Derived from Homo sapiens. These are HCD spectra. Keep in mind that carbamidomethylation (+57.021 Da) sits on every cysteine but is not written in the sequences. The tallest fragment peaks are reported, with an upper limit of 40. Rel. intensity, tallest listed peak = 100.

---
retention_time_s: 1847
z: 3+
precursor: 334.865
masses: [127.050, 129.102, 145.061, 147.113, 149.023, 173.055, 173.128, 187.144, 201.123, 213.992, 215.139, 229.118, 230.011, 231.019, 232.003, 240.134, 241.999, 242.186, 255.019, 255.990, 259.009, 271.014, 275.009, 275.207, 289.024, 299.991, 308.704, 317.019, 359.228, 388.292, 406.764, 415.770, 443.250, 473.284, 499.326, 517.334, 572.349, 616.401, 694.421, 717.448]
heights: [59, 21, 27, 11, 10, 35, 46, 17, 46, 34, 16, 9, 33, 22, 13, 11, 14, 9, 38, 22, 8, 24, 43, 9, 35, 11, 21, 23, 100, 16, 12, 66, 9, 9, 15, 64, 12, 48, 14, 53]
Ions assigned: 129.102 y1-H2O | 145.061 a2 | 147.113 y1 | 173.055 b2 | 173.128 TV-CO internal | 187.144 IT-CO internal | 201.123 TV internal | 215.139 IT internal | 229.118 DI internal | 242.186 LK internal | 275.207 y2 | 308.704 y5++ | 359.228 y6++ | 388.292 y3 | 406.764 y7-H2O++ | 415.770 y7++ | 443.250 ITVE internal | 473.284 y8++ | 499.326 y4-H2O | 517.334 y4 | 616.401 y5 | 717.448 y6
Peptide call: GDITVELKK
Certainty: 99%
Chemical formula: C44H79N11O15
Calculated mass: 1001.5757 Da
Explained intensity: 61%
Bonds covered: 8 of 8
Source protein: Receptor-type tyrosine-protein phosphatase alpha (PTPRA, P18433)
Protein positions: 656-664
Species: Homo sapiens
Neutral mass: 1001.573 Da